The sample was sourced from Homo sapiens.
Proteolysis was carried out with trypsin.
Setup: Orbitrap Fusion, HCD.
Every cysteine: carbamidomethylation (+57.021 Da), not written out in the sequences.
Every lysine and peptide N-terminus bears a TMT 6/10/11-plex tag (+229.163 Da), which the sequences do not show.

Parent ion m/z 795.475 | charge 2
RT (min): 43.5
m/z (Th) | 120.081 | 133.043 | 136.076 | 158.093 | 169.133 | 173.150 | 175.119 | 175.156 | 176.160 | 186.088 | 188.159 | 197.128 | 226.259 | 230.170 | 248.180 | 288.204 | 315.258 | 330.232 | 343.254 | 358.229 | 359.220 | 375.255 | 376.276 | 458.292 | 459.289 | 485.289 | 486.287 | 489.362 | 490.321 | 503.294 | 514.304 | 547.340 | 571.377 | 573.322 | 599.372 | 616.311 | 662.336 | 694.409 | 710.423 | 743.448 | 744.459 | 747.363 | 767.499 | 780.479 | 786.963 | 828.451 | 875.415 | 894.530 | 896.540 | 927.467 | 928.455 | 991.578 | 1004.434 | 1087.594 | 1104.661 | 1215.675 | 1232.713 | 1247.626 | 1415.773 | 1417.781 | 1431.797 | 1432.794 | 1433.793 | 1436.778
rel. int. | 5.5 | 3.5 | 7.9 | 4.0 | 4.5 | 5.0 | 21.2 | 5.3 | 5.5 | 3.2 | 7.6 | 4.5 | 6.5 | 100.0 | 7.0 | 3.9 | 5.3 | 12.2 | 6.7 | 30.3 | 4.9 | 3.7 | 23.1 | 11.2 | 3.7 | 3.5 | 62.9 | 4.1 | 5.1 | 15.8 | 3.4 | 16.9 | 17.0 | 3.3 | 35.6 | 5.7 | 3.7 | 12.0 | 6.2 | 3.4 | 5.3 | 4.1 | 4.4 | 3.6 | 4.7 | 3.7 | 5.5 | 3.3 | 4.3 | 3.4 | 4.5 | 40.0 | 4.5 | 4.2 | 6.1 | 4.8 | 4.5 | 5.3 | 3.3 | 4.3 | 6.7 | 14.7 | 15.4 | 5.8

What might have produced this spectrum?
QQLPVTFGNK (0.99)

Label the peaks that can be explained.
120.081: imm F
169.133: internal PV-CO
197.128: internal PV
230.170: whole tag
330.232: a1
358.229: b1
376.276: y1
458.292: a2
486.287: b2
490.321: y2
547.340: y3
571.377: a3
599.372: b3
616.311: internal PVTFGN
694.409: y4
786.963: p-NH3++
894.530: y6
896.540: b6
991.578: y7
1104.661: y8
1232.713: y9